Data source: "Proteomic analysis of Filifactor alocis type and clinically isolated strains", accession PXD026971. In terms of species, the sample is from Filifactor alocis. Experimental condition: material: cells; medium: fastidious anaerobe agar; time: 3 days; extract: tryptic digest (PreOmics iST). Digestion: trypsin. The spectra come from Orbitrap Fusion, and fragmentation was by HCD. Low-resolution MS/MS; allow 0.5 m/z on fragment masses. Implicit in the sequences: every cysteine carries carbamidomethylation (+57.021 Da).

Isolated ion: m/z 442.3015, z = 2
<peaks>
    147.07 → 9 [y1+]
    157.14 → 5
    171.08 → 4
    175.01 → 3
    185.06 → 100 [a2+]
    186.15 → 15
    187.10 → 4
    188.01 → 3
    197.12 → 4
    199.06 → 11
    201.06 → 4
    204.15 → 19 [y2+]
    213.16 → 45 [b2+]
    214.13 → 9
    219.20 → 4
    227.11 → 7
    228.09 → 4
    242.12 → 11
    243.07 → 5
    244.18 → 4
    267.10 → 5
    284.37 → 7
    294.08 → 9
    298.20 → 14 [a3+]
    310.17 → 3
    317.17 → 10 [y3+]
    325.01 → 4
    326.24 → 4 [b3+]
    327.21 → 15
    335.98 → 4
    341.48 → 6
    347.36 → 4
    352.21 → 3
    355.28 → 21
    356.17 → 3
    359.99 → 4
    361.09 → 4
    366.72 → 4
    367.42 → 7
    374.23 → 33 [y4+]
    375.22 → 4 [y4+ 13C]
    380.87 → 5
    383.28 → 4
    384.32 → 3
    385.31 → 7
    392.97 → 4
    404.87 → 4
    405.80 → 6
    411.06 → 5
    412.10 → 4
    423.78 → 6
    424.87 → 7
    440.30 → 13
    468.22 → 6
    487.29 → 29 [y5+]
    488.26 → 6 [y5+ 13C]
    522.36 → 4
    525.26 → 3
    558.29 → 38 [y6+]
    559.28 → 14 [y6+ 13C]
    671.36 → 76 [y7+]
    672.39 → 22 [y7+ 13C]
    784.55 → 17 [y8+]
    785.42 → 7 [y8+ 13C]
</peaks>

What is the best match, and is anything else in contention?
VLLALGIGK
Estimated confidence: confident
Alternatives: -

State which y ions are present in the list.
y1, y2, y3, y4, y5, y6, y7 and y8.

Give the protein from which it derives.
Sodium pump decarboxylase, gamma subunit (HMPREF0389_01466, D6GTM8), residues 41 to 49.

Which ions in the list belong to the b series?
b2 and b3.